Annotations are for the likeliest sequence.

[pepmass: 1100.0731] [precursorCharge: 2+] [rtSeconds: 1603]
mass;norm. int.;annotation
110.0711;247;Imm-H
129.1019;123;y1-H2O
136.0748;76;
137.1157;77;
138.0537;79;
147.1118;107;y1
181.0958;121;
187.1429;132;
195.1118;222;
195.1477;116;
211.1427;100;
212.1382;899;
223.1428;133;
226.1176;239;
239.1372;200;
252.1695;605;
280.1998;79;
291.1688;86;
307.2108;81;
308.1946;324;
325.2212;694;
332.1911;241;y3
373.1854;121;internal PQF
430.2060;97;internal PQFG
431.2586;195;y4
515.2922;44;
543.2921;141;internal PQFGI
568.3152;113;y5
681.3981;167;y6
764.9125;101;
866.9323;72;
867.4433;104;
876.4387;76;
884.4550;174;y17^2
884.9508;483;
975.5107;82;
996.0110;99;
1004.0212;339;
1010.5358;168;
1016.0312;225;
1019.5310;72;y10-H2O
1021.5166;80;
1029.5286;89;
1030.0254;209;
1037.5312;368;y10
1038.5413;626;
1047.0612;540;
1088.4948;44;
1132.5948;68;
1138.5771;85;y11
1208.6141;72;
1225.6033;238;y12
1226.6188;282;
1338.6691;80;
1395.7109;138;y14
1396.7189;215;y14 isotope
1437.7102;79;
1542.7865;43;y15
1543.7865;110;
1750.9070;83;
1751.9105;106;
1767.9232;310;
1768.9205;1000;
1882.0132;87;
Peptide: (+43.01)-M(+15.99)KLPQFGISTPGSDLHVNAK - 90%
PTMs: carbamylation on the N-terminus and oxidation on M1 | Formula: C96H155N27O30S | Intensity explained: 23% | Bond coverage: 11 of 19 | Protein match: Neuroblast differentiation-associated protein AHNAK (AHNAK, Q09666) | Position in protein: 5406-5425 | Protein's organism: Homo sapiens | Observed mass: 2198.132 Da | Order taken from the database: M1-L3, P4-Q5, G7-I8, P11-D14, N18-A19

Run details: Sample source (organism): Homo sapiens. Peptide fragmentation: HCD.